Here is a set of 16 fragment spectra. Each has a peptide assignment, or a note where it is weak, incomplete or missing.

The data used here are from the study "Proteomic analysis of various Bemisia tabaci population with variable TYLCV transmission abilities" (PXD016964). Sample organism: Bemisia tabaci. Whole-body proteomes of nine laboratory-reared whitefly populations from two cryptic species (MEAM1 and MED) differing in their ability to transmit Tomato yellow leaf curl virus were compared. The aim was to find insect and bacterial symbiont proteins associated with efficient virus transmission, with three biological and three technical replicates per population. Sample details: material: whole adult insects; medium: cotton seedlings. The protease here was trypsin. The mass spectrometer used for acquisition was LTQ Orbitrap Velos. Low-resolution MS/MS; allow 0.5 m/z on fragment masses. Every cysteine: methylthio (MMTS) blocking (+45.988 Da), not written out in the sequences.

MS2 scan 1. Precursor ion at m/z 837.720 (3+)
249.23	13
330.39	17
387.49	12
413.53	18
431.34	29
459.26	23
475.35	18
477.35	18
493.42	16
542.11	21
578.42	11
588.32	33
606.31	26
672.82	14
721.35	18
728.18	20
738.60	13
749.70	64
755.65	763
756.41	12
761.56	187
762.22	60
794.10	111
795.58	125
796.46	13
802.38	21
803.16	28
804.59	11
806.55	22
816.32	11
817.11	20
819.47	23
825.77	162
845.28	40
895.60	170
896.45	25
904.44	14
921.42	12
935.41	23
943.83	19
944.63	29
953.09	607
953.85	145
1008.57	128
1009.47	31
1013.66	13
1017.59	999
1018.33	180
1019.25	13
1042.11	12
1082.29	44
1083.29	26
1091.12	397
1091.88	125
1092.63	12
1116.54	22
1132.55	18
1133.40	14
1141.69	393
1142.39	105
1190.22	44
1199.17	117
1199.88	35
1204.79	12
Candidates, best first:
  LDTFEDTVNMYVFEEMVDGKK at M+1, probability 90%
Molecular formula: C111H168N24O38S2 | Bond coverage: 10 of 20
Assigned peaks:
* 459.26 = b4-H2O
* 588.32 = b5-H2O
* 606.31 = b5
* 761.56 = y19^3
* 795.58 = y13^2
* 806.55 = y7
* 845.28 = y14^2
* 895.60 = y15^2
* 935.41 = y8
* 953.09 = y16^2
* 1008.57 = y17-H2O^2
* 1017.59 = y17^2
* 1018.33 = b9-NH3
* 1019.25 = b9-NH3 13C
* 1091.12 = y18^2
* 1141.69 = y19^2
* 1190.22 = y20-H2O^2
* 1199.17 = y20^2

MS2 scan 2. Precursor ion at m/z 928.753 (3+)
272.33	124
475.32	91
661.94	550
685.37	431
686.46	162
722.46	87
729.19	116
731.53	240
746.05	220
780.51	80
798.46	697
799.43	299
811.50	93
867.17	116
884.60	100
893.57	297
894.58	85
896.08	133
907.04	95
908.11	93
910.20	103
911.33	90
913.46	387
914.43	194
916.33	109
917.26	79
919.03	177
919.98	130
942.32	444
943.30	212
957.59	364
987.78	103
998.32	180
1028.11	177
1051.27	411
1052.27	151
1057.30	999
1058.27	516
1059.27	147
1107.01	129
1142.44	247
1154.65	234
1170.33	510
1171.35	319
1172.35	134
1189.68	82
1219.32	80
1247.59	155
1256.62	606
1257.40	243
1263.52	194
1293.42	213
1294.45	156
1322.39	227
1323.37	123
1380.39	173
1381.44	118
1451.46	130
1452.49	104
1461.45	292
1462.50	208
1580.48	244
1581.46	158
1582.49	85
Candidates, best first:
  CPQTPRPTAPPTPAPPSCYPGSTDPR at M+1, probability 80%
Assigned peaks:
* 661.94 = y12^2
* 729.19 = y7 or b6
* 731.53 = b14^2
* 746.05 = y14^2
* 893.57 = y17^2
* 910.20 = b8-NH3
* 998.32 = b9
* 1028.11 = y20^2 or b19^2
* 1154.65 = y22^2
* 1247.59 = b24-H2O^2
* 1256.62 = b24^2
* 1293.42 = b12
* 1294.45 = b12 13C
* 1322.39 = y12
* 1323.37 = y12 13C
* 1461.45 = b14
* 1462.50 = b14 13C

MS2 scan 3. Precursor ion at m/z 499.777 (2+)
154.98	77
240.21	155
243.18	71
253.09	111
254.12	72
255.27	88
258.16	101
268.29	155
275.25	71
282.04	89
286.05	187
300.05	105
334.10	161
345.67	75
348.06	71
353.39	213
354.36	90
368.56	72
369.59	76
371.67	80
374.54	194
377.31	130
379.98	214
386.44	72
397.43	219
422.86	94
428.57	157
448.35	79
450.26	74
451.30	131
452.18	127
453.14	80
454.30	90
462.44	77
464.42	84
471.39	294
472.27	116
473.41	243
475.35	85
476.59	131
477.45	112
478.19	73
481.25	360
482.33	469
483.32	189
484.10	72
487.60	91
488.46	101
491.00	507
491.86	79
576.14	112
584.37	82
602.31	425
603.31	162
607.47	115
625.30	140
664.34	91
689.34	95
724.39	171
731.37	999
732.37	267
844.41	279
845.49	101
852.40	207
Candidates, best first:
  GPIEEVVQK, probability 99%
Molecular formula: C44H75N11O15 | Bond coverage: 8 of 8
Assigned peaks:
* 154.98 = b2
* 240.21 = a3
* 258.16 = y2-NH3
* 268.29 = b3
* 275.25 = y2
* 422.86 = y7^2
* 462.44 = y8-H2O^2
* 471.39 = y8^2
* 473.41 = y4
* 491.00 = parent-H2O^2
* 584.37 = y5-H2O
* 602.31 = y5
* 603.31 = y5 13C
* 625.30 = b6
* 724.39 = b7
* 731.37 = y6
* 732.37 = y6 13C
* 844.41 = y7
* 845.49 = y7 13C
* 852.40 = b8

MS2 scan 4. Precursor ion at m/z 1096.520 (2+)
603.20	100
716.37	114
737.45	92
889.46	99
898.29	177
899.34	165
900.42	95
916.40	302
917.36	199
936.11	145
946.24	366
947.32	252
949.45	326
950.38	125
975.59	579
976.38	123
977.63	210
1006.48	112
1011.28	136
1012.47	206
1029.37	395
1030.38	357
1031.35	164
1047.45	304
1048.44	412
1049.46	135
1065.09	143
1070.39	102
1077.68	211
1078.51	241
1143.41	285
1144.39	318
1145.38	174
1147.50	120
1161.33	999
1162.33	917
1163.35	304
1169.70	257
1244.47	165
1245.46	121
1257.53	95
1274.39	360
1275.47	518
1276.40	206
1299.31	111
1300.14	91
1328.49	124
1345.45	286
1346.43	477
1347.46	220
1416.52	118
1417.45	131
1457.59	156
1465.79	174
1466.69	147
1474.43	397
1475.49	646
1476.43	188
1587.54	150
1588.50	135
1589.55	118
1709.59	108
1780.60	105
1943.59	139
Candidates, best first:
  MTEQLIEAIN[+0.9840]TGDYEAYTK at M+1, probability 65%
  MTEQLIEAINTGDYEAYTK at M+2, probability 25%
Assigned peaks (first sequence):
* 603.20 = b5
* 898.29 = b8-H2O
* 916.40 = b8
* 917.36 = b8 13C
* 946.24 = y8
* 947.32 = y8 13C
* 1011.28 = b9-H2O
* 1029.37 = b9
* 1047.45 = y9
* 1144.39 = b10
* 1145.38 = b10 13C
* 1162.33 = y10
* 1163.35 = y10 13C
* 1245.46 = b11
* 1275.47 = y11
* 1276.40 = y11 13C
* 1328.49 = y12-H2O
* 1346.43 = y12
* 1347.46 = y12 13C
* 1417.45 = b13
* 1475.49 = y13
* 1476.43 = y13 13C
* 1709.59 = b15
* 1780.60 = b16
* 1943.59 = b17

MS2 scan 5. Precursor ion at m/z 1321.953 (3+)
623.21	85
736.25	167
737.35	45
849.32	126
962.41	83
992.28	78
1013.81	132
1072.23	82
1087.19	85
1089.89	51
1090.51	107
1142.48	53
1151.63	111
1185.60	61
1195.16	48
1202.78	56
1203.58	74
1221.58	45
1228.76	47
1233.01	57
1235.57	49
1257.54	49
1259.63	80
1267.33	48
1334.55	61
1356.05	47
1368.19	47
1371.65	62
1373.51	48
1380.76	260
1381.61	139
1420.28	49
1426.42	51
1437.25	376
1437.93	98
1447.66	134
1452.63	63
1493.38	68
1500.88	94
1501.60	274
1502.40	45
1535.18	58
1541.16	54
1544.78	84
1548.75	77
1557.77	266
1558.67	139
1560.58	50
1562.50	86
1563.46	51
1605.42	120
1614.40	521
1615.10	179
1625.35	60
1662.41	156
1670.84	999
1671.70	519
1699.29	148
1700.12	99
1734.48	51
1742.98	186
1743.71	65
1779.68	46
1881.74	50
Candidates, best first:
  KEVDEIYDNLDLDDKGYFETDEIIQLLLGSSEDE at M+1, probability 90%
Molecular formula: C173H264N38O68 | Bond coverage: 17 of 33
Assigned peaks:
* 623.21 = y6
* 736.25 = y7
* 737.35 = y7 13C
* 849.32 = y8
* 962.41 = y9
* 992.28 = b8
* 1013.81 = b17^2
* 1087.19 = b18^2
* 1090.51 = y10
* 1142.48 = b19-H2O^2
* 1151.63 = b19^2
* 1185.60 = y11-H2O
* 1203.58 = y11
* 1259.63 = b21^2
* 1334.55 = b11
* 1371.65 = b23-H2O^2
* 1380.76 = b23^2
* 1420.28 = y25-H2O^2
* 1437.25 = b24^2
* 1447.66 = b12
* 1501.60 = b25^2
* 1548.75 = b26-H2O^2
* 1557.77 = b26^2
* 1560.58 = y14
* 1605.42 = b27-H2O^2
* 1614.40 = b27^2
* 1625.35 = y28^2
* 1670.84 = b28^2
* 1699.29 = b29^2
* 1742.98 = b30^2

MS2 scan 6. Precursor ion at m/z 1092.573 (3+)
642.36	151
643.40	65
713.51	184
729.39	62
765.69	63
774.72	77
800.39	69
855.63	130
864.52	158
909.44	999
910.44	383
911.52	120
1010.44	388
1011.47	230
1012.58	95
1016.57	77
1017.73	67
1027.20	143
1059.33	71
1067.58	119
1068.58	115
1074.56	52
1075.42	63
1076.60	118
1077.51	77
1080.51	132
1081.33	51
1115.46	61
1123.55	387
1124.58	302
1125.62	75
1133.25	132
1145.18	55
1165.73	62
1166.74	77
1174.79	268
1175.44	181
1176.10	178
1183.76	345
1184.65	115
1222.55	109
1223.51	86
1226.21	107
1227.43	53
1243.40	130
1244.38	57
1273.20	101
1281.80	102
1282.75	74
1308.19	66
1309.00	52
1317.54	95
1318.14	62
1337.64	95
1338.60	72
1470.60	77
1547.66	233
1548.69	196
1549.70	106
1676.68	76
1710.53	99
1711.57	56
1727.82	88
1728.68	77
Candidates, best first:
  QGETVKEDEQVNLQEPLDVLTPVAPTPEAK at M+1, probability 85%
Molecular formula: C142H232N36O52 | Bond coverage: 10 of 29
Assigned peaks:
* 642.36 = y6
* 713.51 = y7
* 864.52 = b15^2
* 909.44 = y9
* 910.44 = y9 13C
* 1010.44 = y10
* 1011.47 = y10 13C
* 1027.20 = b18^2
* 1067.58 = b19-H2O^2
* 1076.60 = b19^2
* 1123.55 = y11
* 1124.58 = y11 13C
* 1133.25 = b20^2
* 1174.79 = b21-H2O^2
* 1183.76 = b21^2
* 1222.55 = y12
* 1223.51 = y12 13C
* 1281.80 = b23^2
* 1317.54 = b24^2
* 1337.64 = y13
* 1338.60 = y13 13C
* 1470.60 = b13
* 1547.66 = y15
* 1548.69 = y15 13C
* 1676.68 = y16
* 1727.82 = b15
* 1728.68 = b15 13C

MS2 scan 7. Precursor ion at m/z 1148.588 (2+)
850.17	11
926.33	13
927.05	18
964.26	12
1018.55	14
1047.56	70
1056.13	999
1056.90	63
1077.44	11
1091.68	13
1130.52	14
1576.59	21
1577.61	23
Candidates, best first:
  LAPPLNINEQQLNDCVNIIK at M+1, probability 45%
  LAPPLNIN[+0.9840]EQQLNDCVNIIK, probability 10%
  LAPPLN[+0.9840]INEQQLNDCVNIIK, probability 10%
  LAPPLNINEQ[+0.9840]QLNDCVNIIK, probability 5%
Assigned peaks (first sequence):
* 964.26 = y8
* 1056.13 = y18^2
* 1077.44 = y9
* 1576.59 = y13
* 1577.61 = y13 13C

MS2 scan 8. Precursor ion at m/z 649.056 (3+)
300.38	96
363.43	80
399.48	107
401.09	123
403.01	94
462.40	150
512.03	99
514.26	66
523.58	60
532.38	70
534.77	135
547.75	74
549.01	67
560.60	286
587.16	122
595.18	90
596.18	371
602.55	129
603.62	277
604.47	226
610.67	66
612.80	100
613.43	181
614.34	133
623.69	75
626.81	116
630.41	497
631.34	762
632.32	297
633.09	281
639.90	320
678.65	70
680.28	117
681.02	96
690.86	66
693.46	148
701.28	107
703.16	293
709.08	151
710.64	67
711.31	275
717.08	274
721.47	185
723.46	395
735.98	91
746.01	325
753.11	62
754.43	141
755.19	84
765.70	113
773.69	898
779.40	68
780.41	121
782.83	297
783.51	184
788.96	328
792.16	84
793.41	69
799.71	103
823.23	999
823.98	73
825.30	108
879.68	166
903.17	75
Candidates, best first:
  DAIVIEIAPHSLLQAILK at M+1, probability 40%
Assigned peaks:
* 512.03 = y9^2
* 560.60 = y10^2
* 596.18 = y11^2
* 610.67 = y17^3
* 630.41 = b12^2
* 717.08 = y13^2
* 754.43 = b7
* 773.69 = y14^2
* 823.23 = y15^2
* 825.30 = b8
* 879.68 = y16^2

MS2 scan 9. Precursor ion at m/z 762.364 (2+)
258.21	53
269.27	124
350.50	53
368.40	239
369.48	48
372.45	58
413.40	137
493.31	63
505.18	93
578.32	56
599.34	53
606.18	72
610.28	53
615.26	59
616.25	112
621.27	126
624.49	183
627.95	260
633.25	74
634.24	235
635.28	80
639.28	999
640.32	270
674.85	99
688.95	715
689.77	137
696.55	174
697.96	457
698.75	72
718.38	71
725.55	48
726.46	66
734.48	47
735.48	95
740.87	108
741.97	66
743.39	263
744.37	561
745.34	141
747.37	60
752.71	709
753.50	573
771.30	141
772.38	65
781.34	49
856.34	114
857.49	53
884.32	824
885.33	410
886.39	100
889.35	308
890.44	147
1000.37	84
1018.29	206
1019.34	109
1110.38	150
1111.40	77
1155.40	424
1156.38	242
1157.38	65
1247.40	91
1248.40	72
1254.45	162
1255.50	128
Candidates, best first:
  MHVHEHLPEHEK at M+1, probability 99%
Molecular formula: C66H99N21O19S | Bond coverage: 10 of 11
Assigned peaks:
* 258.21 = y2-H2O
* 269.27 = b2
* 413.40 = y3
* 505.18 = b4
* 578.32 = y9^2
* 606.18 = a5
* 616.25 = b5-H2O
* 621.27 = y5-H2O
* 624.49 = b10^2
* 627.95 = y10^2
* 634.24 = b5
* 635.28 = b5 13C
* 639.28 = y5
* 640.32 = y5 13C
* 688.95 = b11^2
* 696.55 = y11^2
* 734.48 = y6-H2O
* 752.71 = parent-H2O^2
* 771.30 = b6
* 772.38 = b6 13C
* 856.34 = a7
* 884.32 = b7
* 885.33 = b7 13C
* 889.35 = y7
* 890.44 = y7 13C
* 1000.37 = y8-H2O
* 1018.29 = y8
* 1019.34 = y8 13C
* 1110.38 = b9
* 1111.40 = b9 13C
* 1155.40 = y9
* 1156.38 = y9 13C
* 1247.40 = b10
* 1248.40 = b10 13C
* 1254.45 = y10
* 1255.50 = y10 13C

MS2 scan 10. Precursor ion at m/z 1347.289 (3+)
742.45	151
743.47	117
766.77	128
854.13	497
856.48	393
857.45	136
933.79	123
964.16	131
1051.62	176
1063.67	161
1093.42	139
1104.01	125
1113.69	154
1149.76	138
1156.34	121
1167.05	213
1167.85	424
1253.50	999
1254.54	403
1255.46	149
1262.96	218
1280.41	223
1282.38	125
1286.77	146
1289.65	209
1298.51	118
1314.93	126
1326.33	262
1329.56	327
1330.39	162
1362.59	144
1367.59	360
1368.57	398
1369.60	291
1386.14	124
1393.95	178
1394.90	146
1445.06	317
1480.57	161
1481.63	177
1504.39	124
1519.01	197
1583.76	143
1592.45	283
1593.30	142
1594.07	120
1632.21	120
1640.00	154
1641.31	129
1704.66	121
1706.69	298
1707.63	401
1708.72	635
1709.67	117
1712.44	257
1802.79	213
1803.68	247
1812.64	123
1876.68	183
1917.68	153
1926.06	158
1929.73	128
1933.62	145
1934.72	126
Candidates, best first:
  NGDETVQIFFNVNHSVDSEAEPEIN[+0.9840]PNADNPEVELR, probability 25%
  NGDETVQIFFNVNHSVDSEAEPEINPN[+0.9840]ADNPEVELR, probability 20%
  NGDETVQIFFNVN[+0.9840]HSVDSEAEPEINPNADNPEVELR, probability 15%
  NGDETVQIFFN[+0.9840]VNHSVDSEAEPEINPNADNPEVELR, probability 15%
Assigned peaks (first sequence):
* 742.45 = y6
* 856.48 = y7
* 1156.34 = y10
* 1167.05 = b21^2
* 1253.50 = y11
* 1254.54 = y11 13C
* 1280.41 = b23^2
* 1329.56 = y24-H2O^2
* 1368.57 = y12
* 1369.60 = y12 13C
* 1393.95 = b25^2
* 1445.06 = y26^2
* 1481.63 = y13
* 1519.01 = y27^2
* 1592.45 = y28^2 or b29^2
* 1707.63 = y15
* 1812.64 = y32^2 or b33^2
* 1876.68 = b34^2
* 1933.62 = b35^2

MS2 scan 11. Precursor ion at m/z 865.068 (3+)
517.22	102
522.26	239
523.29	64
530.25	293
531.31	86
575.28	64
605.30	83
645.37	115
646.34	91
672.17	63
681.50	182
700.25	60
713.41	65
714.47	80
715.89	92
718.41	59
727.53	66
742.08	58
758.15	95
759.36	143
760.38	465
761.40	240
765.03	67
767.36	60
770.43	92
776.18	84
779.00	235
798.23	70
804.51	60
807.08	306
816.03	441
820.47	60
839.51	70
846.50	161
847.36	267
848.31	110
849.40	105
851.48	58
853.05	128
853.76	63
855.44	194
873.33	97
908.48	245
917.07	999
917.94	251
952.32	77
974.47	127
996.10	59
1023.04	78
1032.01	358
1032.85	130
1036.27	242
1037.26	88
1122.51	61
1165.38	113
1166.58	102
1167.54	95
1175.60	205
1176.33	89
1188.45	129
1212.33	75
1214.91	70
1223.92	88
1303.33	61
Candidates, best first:
  NKPVYSAPPSEEQEYNNDPTNAK at M+1, probability 98%
Molecular formula: C111H166N30O42 | Bond coverage: 13 of 22
Assigned peaks:
* 530.25 = y5
* 531.31 = y5 13C
* 645.37 = y6
* 714.47 = b13^2
* 759.36 = y7
* 760.38 = b7
* 761.40 = b7 13C
* 767.36 = y13-H2O^2
* 776.18 = y13^2
* 779.00 = b14^2
* 839.51 = b8-H2O
* 851.48 = b15-H2O^2
* 855.44 = y8-H2O
* 873.33 = y8
* 917.07 = y16^2
* 952.32 = y17^2
* 974.47 = b17^2
* 996.10 = y18^2
* 1023.04 = b18-H2O^2
* 1032.01 = b18^2
* 1036.27 = y9
* 1037.26 = y9 13C
* 1165.38 = y10
* 1175.60 = y21^2
* 1188.45 = b21^2
* 1223.92 = b22^2

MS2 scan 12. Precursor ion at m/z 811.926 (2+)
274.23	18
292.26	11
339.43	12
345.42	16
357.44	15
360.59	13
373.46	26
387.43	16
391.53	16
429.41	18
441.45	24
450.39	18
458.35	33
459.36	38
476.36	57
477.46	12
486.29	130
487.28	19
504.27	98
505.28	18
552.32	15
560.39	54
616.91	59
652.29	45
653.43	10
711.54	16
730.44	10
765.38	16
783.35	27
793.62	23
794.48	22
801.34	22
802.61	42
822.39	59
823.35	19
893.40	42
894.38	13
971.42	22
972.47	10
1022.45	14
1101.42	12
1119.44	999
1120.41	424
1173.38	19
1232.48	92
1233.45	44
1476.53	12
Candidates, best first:
  FGSVLPEAGISDFGVK, probability 99%
Molecular formula: C75H115N17O23 | Bond coverage: 6 of 15
Assigned peaks:
* 476.36 = a5
* 486.29 = b5-H2O
* 487.28 = b5-H2O 13C
* 504.27 = b5
* 505.28 = b5 13C
* 560.39 = y11^2
* 616.91 = y12^2
* 652.29 = y6
* 653.43 = y6 13C
* 765.38 = y7
* 783.35 = b8-H2O
* 801.34 = b8
* 822.39 = y8
* 823.35 = y8 13C
* 893.40 = y9
* 894.38 = y9 13C
* 971.42 = b10
* 972.47 = b10 13C
* 1119.44 = y11
* 1120.41 = y11 13C
* 1232.48 = y12
* 1233.45 = y12 13C

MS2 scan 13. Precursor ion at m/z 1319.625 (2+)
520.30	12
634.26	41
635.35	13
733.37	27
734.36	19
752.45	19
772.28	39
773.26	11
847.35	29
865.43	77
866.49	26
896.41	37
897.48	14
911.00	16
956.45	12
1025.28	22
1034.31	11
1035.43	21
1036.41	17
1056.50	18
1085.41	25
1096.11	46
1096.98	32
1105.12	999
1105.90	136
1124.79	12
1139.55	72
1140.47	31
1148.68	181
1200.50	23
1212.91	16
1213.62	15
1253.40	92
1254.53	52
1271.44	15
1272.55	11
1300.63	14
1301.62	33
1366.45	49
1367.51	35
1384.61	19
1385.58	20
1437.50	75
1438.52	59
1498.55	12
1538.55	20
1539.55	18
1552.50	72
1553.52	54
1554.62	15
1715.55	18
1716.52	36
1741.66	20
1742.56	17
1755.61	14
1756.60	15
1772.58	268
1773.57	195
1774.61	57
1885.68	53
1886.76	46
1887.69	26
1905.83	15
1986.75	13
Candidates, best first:
  VLESPPEIGYDALNNEYVNMIEK at M+1, probability 40%
  VLESPPEIGYDALNN[+0.9840]EYVNMIEK, probability 30%
  VLESPPEIGYDALN[+0.9840]NEYVNMIEK, probability 15%
Assigned peaks (first sequence):
* 634.26 = y5
* 635.35 = y5 13C
* 733.37 = y6
* 847.35 = b8-H2O
* 865.43 = b8
* 866.49 = b8 13C
* 896.41 = y7
* 897.48 = y7 13C
* 1025.28 = y8
* 1085.41 = b10
* 1105.12 = y19^2
* 1148.68 = y20^2
* 1200.50 = b11
* 1253.40 = y10
* 1254.53 = y10 13C
* 1271.44 = b12
* 1272.55 = b12 13C
* 1437.50 = y12
* 1438.52 = y12 13C
* 1498.55 = b14
* 1552.50 = y13
* 1553.52 = y13 13C
* 1741.66 = b16
* 1742.56 = b16 13C
* 1772.58 = y15
* 1773.57 = y15 13C
* 1885.68 = y16

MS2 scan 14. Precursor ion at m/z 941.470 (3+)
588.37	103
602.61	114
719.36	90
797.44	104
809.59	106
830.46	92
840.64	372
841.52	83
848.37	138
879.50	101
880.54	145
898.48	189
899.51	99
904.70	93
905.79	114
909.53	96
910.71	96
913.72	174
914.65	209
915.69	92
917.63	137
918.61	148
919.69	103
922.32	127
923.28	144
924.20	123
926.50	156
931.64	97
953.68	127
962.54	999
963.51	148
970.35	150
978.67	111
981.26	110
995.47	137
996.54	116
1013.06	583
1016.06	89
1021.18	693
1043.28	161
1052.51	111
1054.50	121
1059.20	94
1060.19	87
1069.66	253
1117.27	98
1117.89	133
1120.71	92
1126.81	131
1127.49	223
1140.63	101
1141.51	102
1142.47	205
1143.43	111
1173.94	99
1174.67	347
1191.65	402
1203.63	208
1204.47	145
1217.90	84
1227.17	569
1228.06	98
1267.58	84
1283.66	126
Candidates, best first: not identified

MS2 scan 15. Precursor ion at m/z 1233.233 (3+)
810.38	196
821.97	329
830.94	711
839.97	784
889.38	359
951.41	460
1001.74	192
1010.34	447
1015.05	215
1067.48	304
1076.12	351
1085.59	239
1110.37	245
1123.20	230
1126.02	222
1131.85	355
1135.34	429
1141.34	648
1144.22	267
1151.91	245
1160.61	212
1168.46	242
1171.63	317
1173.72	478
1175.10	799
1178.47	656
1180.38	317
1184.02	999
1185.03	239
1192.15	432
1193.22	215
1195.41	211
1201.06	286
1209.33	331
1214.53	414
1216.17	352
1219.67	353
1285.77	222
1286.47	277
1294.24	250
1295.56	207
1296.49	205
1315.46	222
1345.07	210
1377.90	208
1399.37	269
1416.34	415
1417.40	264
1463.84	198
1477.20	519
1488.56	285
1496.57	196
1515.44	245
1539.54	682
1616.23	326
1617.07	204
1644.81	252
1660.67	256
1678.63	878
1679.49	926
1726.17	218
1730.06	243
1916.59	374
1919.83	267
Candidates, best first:
  TATGYETYQTQATPTAYAVPAGATTATTYDYGYAR at M+1, probability 60%
Assigned peaks:
* 889.38 = y17^2
* 951.41 = b18-H2O^2
* 1010.34 = b19^2
* 1141.34 = y22^2
* 1180.38 = y10
* 1285.77 = b26-H2O^2
* 1315.46 = b12
* 1345.07 = b27^2
* 1477.20 = b29^2
* 1496.57 = b14-NH3
* 1616.23 = b31^2
* 1644.81 = b32^2
* 1660.67 = y16-H2O
* 1678.63 = y16
* 1679.49 = y16 13C
* 1726.17 = b33^2
* 1919.83 = b18

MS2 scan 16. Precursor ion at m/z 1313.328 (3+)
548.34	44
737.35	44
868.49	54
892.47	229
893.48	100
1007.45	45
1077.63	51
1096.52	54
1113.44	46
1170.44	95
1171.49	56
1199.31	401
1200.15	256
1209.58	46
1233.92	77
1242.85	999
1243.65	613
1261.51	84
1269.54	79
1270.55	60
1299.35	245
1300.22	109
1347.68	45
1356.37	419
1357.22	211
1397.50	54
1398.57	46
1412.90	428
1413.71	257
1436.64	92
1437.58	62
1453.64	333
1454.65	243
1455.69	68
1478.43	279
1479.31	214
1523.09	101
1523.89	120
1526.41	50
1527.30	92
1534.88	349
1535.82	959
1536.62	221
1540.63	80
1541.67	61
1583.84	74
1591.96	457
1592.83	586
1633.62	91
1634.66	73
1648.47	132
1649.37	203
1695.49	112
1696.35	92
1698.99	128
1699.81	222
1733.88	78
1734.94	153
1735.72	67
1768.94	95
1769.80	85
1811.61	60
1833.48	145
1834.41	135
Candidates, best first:
  VGPSEATLLNMLNISPFSYGLVVHQVYDSGTVFEPR at M+1, probability 50%
  VGPSEATLLN[+0.9840]MLNISPFSYGLVVHQVYDSGTVFEPR, probability 15%
  VGPSEATLLNMLN[+0.9840]ISPFSYGLVVHQVYDSGTVFEPR, probability 15%
  VGPSEATLLNMLNISPFSYGLVVHQ[+0.9840]VYDSGTVFEPR, probability 5%
Assigned peaks (first sequence):
* 548.34 = y4
* 737.35 = b8-H2O
* 868.49 = b9
* 892.47 = y8
* 893.48 = y8 13C
* 1007.45 = y9
* 1096.52 = b11-NH3
* 1113.44 = b11
* 1170.44 = y10
* 1171.49 = y10 13C
* 1199.31 = y21^2
* 1209.58 = b12-NH3
* 1242.85 = y22^2
* 1269.54 = y11
* 1270.55 = y11 13C
* 1299.35 = y23^2
* 1356.37 = y24^2
* 1397.50 = y12
* 1398.57 = y12 13C
* 1412.90 = y25^2
* 1436.64 = b14-NH3
* 1437.58 = b14-NH3 13C
* 1453.64 = b14
* 1454.65 = b14 13C
* 1478.43 = y26^2
* 1523.09 = b28^2
* 1526.41 = y27-H2O^2
* 1534.88 = y13
* 1540.63 = b15
* 1541.67 = b15 13C
* 1591.96 = y28^2
* 1633.62 = y14
* 1634.66 = y14 13C
* 1648.47 = y29^2
* 1695.49 = b32^2
* 1698.99 = y30^2
* 1768.94 = b33^2
* 1833.48 = b34^2 or y33-H2O^2